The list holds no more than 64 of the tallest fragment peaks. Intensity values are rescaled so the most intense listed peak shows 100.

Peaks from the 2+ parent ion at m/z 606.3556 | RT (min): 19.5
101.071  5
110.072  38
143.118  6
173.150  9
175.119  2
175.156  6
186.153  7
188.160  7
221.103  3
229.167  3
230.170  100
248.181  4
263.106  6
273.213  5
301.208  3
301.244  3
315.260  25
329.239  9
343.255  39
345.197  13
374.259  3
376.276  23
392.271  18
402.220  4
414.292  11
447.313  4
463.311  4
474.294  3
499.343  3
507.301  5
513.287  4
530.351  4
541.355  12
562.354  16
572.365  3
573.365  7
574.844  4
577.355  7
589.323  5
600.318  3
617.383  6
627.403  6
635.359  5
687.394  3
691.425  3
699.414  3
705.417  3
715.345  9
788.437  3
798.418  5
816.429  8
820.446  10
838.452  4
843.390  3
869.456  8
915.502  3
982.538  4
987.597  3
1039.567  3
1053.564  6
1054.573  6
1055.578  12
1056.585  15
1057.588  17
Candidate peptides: {"[+229.1629]-LAYSN[+0.9840]GK[+229.1629]": "85%"}
Modified residues: a TMT 6/10/11-plex tag on the N-terminus, deamidation on N5 and a TMT 6/10/11-plex tag on K7; Error: +0.3 ppm; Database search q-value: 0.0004; Species: Homo sapiens; Residues the ladder does not order: S4-G6
Explained peaks:
230.170  whole tag
315.260  a1
343.255  b1
376.276  y1
414.292  b2
577.355  b3
635.359  y4
798.418  y5
869.456  y6

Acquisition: organism=Homo sapiens. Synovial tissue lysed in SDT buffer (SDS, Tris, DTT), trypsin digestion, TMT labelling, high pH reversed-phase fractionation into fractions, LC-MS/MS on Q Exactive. Digestion enzyme: trypsin. Fragmentation: HCD; instrument: Q Exactive.